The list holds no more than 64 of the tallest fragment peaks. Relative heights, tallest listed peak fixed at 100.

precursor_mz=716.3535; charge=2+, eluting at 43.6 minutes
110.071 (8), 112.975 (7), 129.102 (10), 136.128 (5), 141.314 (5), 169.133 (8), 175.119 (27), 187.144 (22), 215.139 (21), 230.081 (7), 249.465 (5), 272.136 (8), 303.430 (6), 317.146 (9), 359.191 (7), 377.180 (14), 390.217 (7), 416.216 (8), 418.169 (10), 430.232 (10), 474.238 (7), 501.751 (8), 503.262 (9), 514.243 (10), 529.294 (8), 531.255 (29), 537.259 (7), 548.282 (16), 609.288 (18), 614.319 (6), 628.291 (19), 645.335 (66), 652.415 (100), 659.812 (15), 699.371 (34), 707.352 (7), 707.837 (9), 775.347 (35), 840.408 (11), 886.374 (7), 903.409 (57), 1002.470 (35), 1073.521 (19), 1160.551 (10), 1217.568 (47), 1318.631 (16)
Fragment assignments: y1 +R = 175.119; y3 +SD = 377.180; y4 +H = 514.243; y5 +N = 628.291; y6 +F = 775.347; y7 +Q = 903.409; y8 +V = 1002.470; y8²⁺ = 501.751; y9 +A = 1073.521; y9²⁺ = 537.259; y10 +S = 1160.551; y11 +G = 1217.568; y11²⁺ = 609.288; y12 +T = 1318.631; y12²⁺ = 659.812; b2 +IT = 215.139; b4 +GS = 359.191; b5 +A = 430.232; b6 +V = 529.294; y2-H2O = 272.136; y7-NH3 = 886.374; a2 = 187.144; precursor-H2O²⁺ = 707.352; precursor-NH3²⁺ = 707.837; int TGSA = 317.146; imm. H = 110.071
First choice: ITGSAVQFNHSDR
Confidence: high
PTMs: none; Monoisotopic mass: 1430.6902 Da; Precursor mass error: +1.5 ppm; Intensity explained: 56%; Bonds covered: 11 of 12; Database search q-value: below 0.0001

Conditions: Digestion protease: trypsin. The mass spectrometer used was Orbitrap Exploris 480, with HCD as the fragmentation method.